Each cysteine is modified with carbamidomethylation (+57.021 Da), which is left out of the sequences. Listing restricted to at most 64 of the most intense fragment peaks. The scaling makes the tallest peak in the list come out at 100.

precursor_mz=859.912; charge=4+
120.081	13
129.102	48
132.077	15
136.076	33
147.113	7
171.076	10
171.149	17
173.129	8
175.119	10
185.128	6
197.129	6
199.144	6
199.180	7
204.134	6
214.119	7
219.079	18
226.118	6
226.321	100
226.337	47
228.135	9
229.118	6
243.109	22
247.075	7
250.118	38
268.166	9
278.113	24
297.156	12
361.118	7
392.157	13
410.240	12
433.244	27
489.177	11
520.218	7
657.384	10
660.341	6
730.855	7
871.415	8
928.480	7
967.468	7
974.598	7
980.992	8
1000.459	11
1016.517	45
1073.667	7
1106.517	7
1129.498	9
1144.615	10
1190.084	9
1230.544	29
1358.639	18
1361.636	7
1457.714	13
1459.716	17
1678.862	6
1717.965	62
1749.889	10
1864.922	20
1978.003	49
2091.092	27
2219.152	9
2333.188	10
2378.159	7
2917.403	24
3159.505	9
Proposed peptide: NYNQPSEVTDRYDLGQVVKTEEFCEIFR
Estimated probability: 90%
Modifications: only the fixed ones; Calculated mass: 3435.6041 Da; Bonds covered: 10 of 27; Stretches of unproven order: N1-Y2, P5-V17, F23-F27
Labelled peaks:
ion	m/z
a2	250.118
immonium Y	136.076
y9	1230.544
b2	278.113
y24	2917.403
y10	1358.639
y11	1457.714
b3	392.157
immonium F	120.081
y7	1000.459
y1	175.119
y8	1129.498
y26	3159.505
y6	871.415
b4	520.218

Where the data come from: Taxonomy: Rattus norvegicus. Conditions of this sample: strain: Brown Norway; material: visual cortex. Cleaved with trypsin. Acquisition was done on Orbitrap Exploris 480.